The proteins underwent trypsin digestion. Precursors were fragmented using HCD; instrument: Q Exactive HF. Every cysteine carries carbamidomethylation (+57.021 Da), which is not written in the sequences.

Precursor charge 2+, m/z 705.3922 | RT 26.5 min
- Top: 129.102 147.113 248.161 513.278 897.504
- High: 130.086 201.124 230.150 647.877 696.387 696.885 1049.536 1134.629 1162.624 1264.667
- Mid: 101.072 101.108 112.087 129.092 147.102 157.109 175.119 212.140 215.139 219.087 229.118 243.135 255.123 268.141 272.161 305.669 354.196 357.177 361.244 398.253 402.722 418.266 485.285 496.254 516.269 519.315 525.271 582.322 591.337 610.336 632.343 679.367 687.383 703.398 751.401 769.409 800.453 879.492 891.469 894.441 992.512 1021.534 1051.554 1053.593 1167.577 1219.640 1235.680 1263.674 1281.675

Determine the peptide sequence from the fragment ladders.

A neutral mass of 1408.770 Da follows from the precursor at m/z 705.3922 with charge 2+.

y series, read from the C-terminus, starting from water plus a proton (19.018):
y1 147.113: +128.095 = K
y2 248.161: +101.048 = T
y3 361.244: +113.083 = L/I
y4 418.266: +57.022 = G
y5 519.315: +101.049 = T
y7 703.398: +184.083 = a mass that would fit P + S
y8 800.453: +97.055 = P
y9 897.504: +97.051 = P
Mass difference, last y ion to MH+: 512.27 = a stretch of undetermined residues

b ladder, read from the N-terminal end, beginning with a proton (1.007):
b2 229.118: +228.111 = a mass that would fit D + L/I, or E + V, or M + P
b3 357.177: +128.059 = Q
b4 513.278: +156.101 = R
b5 610.336: +97.058 = P
b 891.469: +281.133 = a stretch of undetermined residues
b 992.512: +101.043 = T
b 1049.536: +57.024 = G
b 1162.624: +113.088 = L/I
b 1263.674: +101.050 = T
End of the b ladder to MH+ - H2O: 128.09 = K

Sequence with mass gaps: [228.111 Da]QRPP[184.083 Da]TGLTK. Any L could be I.

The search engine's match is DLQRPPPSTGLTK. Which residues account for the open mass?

- DL: calculated 228.111, observed 228.111
- PS: calculated 184.085, observed 184.083
Its calculated mass is 1408.767 Da, and the precursor gives 1408.770.

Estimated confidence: 99%
Fragment matches: 147.113: y(1); 248.161: y(2); 361.244: y(3); 418.266: y(4); 519.315: y(5); 703.398: y(7); 800.453: y(8); 897.504: y(9); 591.337: y(11)++; 647.877: y(12)++; 229.118: b(2); 357.177: b(3); 513.278: b(4); 610.336: b(5); 354.196: b(6)++; 402.722: b(7)++; 891.469: b(8); 992.512: b(9); 1049.536: b(10); 525.271: b(10)++; 1162.624: b(11); 1263.674: b(12); 632.343: b(12)++; 129.102: y(1)-H2O; 130.086: y(1)-NH3; 230.150: y(2)-H2O; 879.492: y(9)-H2O; 496.254: b(4)-NH3; 516.269: b(10)-H2O++; 201.124: a(2); 485.285: a(4); 1134.629: a(11); 1235.680: a(12); 696.387: precursor-H2O++; 696.885: precursor-NH3++; 215.139: internal LT; 272.161: internal TGL; 398.253: internal LQR; 101.072: Imm-Q; 101.108: Imm-K; 112.087: Imm-R-NH3; 1264.667: b(12) M+1